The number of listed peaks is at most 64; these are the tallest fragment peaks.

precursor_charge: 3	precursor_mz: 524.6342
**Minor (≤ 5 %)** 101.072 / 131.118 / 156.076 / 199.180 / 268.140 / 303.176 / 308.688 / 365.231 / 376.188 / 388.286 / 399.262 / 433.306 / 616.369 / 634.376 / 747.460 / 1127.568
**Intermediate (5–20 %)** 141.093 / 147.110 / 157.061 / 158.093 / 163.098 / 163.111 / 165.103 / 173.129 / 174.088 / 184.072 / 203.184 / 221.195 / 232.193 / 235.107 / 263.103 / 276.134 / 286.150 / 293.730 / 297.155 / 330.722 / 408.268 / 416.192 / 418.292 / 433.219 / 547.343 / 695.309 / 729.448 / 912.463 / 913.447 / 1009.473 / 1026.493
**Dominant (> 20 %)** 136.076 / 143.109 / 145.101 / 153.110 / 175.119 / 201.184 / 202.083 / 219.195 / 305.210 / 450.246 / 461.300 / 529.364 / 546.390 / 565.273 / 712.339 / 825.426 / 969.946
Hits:
1. LK[iTRAQ8plex]NSLFDFQR	99%
Chemical formula: C65[13C]7H114N19[15N]O19 | Matched intensity: 53% | Cleavages seen: 8 of 9 | Observed mass: 1570.881 Da | Order not fixed by the main ion series: L1-K2
What each peak is: {"712.339": "y5", "450.246": "y3", "175.119": "y1", "565.273": "y4", "825.426": "y6", "529.364": "b2-NH3", "305.210": "intact tag", "546.390": "b2", "202.083": "int NS", "912.463": "y7", "1026.493": "y8", "184.072": "int NS-H2O", "235.107": "int FD-CO", "174.088": "int NS-CO", "433.219": "y3-NH3", "286.150": "y2-NH3", "330.722": "b3(2+)", "158.093": "y1-NH3", "276.134": "int FQ", "263.103": "int FD", "1009.473": "y8-NH3", "695.309": "y5-NH3", "729.448": "b4-H2O", "303.176": "y2", "365.231": "b4-H2O(2+)", "376.188": "int LFD", "747.460": "b4", "101.072": "imm Q"}

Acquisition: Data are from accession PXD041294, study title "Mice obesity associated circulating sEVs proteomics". The sample: organism: Mus musculus; strain: C57BL/6; material: circulating small extracellular vesicles from blood; extract: ultracentrifugation-purified small extracellular vesicles, tryptic peptides; diet: control diet and high fat diet samples mixed (iTRAQ). Cleaved with trypsin. Recorded on Q Exactive.